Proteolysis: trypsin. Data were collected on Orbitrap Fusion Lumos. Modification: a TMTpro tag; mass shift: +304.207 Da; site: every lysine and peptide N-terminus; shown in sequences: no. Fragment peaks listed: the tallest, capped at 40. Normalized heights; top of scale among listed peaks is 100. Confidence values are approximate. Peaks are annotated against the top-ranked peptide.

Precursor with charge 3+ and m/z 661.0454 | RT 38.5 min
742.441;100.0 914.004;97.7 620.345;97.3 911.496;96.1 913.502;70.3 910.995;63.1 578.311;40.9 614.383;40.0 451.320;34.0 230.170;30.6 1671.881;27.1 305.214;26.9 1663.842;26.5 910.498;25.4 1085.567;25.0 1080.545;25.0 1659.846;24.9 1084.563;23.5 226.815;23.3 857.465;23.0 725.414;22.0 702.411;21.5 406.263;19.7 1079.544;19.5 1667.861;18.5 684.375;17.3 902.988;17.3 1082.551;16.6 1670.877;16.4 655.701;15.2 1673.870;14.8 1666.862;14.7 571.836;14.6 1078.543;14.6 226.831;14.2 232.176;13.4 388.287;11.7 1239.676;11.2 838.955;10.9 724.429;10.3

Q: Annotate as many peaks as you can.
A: 305.21 [whole tag], 406.26 [b1], 451.32 [y1], 578.31 [b3], 614.38 [y2], 620.35 [b6(2+)], 684.38 [b7(2+)], 702.41 [y6(2+)], 724.43 [y3-H2O], 725.41 [y3-NH3], 742.44 [y3], 857.47 [y4], 1239.68 [b6]

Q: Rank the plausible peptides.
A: TGDKNN(+0.98)QYK
How sure: firm